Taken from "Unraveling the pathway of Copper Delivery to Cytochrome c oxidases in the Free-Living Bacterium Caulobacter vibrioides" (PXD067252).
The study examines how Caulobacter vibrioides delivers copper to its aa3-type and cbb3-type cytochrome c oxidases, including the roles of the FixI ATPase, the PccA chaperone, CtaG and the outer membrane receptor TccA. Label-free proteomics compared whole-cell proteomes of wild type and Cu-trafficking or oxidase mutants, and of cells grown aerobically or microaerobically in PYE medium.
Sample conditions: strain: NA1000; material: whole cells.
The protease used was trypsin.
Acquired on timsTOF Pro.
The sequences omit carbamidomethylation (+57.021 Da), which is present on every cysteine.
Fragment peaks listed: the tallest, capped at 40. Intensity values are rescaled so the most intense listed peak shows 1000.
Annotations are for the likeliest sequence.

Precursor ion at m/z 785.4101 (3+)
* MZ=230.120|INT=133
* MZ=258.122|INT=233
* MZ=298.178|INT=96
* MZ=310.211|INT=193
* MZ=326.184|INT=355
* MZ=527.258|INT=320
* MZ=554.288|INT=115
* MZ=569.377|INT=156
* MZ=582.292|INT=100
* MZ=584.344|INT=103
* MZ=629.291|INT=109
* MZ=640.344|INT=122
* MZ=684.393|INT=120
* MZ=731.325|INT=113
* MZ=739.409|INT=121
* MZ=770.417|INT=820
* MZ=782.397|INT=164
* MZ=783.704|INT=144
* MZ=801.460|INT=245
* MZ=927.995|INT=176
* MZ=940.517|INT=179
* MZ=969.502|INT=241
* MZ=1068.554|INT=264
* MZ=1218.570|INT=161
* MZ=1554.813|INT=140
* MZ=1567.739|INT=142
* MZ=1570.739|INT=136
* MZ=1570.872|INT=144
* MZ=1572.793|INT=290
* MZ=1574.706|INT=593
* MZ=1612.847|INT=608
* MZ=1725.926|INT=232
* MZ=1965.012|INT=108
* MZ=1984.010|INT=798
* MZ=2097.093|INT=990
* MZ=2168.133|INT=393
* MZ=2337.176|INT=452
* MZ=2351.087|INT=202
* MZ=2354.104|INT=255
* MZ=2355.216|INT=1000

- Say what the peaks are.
  258.122 b2 | 527.258 y4 | 629.291 b5 | 640.344 y5 | 739.409 y6 | 927.995 y16 2+ | 969.502 y8 | 1068.554 y9 | 1612.847 y14 | 1725.926 y15 | 1965.012 b17 | 1984.010 y17 | 2097.093 y18 | 2168.133 y19

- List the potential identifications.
  WALEELGRPYAVETVLHQDK (confidence 99%)

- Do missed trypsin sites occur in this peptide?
  It has none.

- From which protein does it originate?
  Glutathione S-transferase (CCNA_02995, A0A0H3CDM5), residues 26 to 45.

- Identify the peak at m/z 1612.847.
  The ion y14 gives the peak at m/z 1612.847; it corresponds to the last 14 residues (GRPYAVETVLHQDK), charge 1+.